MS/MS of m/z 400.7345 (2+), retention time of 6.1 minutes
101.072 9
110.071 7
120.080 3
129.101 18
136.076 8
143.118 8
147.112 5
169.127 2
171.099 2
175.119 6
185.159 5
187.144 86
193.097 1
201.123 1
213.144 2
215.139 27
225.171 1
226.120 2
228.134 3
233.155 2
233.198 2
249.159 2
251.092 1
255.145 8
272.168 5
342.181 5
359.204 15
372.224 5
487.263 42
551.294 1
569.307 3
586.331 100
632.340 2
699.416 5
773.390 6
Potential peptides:
* TLVQSPR: confident, 99%
Mods: none
Precursor mass error: -0.9 ppm
Cleavages seen: 5 of 6
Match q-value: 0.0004
Order not shown by the fragments: S5-P6
Ions assigned:
imm Q: 101.072
y1: 175.119
a2: 187.144
b2: 215.139
internal VQ: 228.134
y2-NH3: 255.145
y3-NH3: 342.181
y3: 359.204
y4: 487.263
y5-NH3: 569.307
y5: 586.331
y6: 699.416

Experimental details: Enzymatic digestion was performed using trypsin.